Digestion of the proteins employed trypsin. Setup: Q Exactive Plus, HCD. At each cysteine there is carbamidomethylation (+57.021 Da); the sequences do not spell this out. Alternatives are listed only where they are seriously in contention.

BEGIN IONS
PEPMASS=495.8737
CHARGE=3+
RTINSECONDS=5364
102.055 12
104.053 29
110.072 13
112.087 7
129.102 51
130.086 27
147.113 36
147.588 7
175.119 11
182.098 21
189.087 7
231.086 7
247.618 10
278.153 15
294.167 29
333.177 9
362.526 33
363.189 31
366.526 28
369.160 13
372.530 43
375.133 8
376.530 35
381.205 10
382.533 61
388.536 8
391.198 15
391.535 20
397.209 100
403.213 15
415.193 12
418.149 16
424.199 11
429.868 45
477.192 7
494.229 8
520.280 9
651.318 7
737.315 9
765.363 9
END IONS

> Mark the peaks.
- imm E, 102.055
- imm M, 104.053
- imm H, 110.072
- imm R-17, 112.087
- y(1)-18, 129.102
- y(1)-17, 130.086
- y(1), 147.113
- b(2)^2, 147.588
- b(3)-98^2, 182.098
- b(3)^2, 231.086
- b(4)-98^2, 247.618
- y(2), 278.153
- b(2), 294.167
- b(3)-98, 363.189
- b(6)-98^2, 369.160
- int. MEN, 375.133
- b(6)^2, 418.149
- b(4)-98, 494.229
- y(4), 520.280
- y(5), 651.318
- b(6)-98, 737.315
- y(6), 765.363

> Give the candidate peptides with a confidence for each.
  RHS(ph)MENMELMK: 0.99